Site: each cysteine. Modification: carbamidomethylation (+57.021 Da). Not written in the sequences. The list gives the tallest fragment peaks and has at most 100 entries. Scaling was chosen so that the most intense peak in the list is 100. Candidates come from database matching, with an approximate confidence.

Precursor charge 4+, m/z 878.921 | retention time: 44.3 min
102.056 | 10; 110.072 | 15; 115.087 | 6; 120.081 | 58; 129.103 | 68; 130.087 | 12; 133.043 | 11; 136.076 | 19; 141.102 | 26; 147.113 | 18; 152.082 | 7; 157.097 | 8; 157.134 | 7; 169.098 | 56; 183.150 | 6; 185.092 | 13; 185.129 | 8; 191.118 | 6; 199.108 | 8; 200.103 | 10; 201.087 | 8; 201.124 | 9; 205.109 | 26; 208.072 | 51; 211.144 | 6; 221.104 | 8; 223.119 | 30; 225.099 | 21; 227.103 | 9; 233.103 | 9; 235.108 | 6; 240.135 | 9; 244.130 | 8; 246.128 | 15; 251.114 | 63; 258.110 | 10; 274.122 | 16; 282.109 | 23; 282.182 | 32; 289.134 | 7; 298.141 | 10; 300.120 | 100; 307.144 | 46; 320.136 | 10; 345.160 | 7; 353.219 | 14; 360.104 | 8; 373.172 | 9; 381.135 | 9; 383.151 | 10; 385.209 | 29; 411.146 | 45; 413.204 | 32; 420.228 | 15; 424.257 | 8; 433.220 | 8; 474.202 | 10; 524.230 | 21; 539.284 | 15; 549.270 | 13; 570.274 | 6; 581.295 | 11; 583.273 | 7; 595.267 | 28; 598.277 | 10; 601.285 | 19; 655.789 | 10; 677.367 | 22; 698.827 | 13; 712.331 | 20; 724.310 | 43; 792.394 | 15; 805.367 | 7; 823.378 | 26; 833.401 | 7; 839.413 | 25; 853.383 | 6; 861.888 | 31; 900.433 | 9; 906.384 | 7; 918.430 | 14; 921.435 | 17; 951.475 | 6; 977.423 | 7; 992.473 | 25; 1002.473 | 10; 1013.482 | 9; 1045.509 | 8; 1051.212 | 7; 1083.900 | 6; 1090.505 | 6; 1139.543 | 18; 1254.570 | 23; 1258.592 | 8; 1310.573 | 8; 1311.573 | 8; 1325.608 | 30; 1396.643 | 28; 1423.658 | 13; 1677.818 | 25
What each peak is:
- y1 +K, 147.113
- y2 +C, 307.144
- y3 +I, 420.228
- y4 +E, 549.270
- y5 +K, 677.367
- y6 +D, 792.394
- y7 +E, 921.435
- y8 +A, 992.473
- y9 +F, 1139.543
- y9²⁺, 570.274
- y10 +D, 1254.570
- y11 +A, 1325.608
- y12 +A, 1396.643
- y12²⁺, 698.827
- y15 +PAL, 1677.818
- y15²⁺, 839.413
- y19²⁺, 1045.509
- b2 +(+26)-SH, 251.114
- b3 +C, 411.146
- b4 +I, 524.230
- b5 +A, 595.267
- b6 +E, 724.310
- b7 +V, 823.378
- b8 +K, 951.475
- b10²⁺ +ED, 598.277
- b11 +D, 1310.573
- b11²⁺, 655.789
- b12 +L, 1423.658
- b12²⁺, 712.331
- b15²⁺ +PSD, 861.888
- b16²⁺ +L, 918.430
- b18²⁺ +PA, 1002.473
- y1-H2O, 129.103
- y1-NH3, 130.087
- b2-H2O, 233.103
- b5-H2O²⁺, 289.134
- b7-H2O, 805.367
- a2, 223.119
- a3, 383.151
- int. PA-CO, 141.102
- int. PS-CO, 157.097
- int. IA-CO, 157.134
- int. PA, 169.098
- int. LP-CO, 183.150
- int. PS, 185.092
- int. IA, 185.129
- int. AE, 201.087
- int. LP, 211.144
- int. DK, 244.130
- int. CI-CO, 246.128
- int. AAD, 258.110
- int. CI, 274.122
- int. PSD-H2O, 282.109
- int. LPA, 282.182
- int. PSD, 300.120
- int. CIA, 345.160
- int. PALA, 353.219
- int. EDD, 360.104
- int. KED, 373.172
- int. DLPS, 413.204
- int. PALAA, 424.257
- int. CIAE, 474.202
- int. PALAAD, 539.284
- int. PSDLPA, 581.295
- Imm-E, 102.056
- Imm-H, 110.072
- Imm-F, 120.081
- Imm-C(cam), 133.043
- b11 isotope, 1311.573
Sequences that fit:
- (+26)-SHCIAEVKEDDLPSDLPALAADFAEDKEICK	strong, 85%
Taxon: Equus caballus; Residues the ladder does not order: S1-H2, E9-D10, P13-D15, P17-A18

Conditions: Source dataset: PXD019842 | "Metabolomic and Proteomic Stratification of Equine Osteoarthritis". The material is from Equus caballus. Sample conditions: material: synovial fluid; extract: native (no depletion). Protease used: trypsin. Mass spectrometer used: Q Exactive.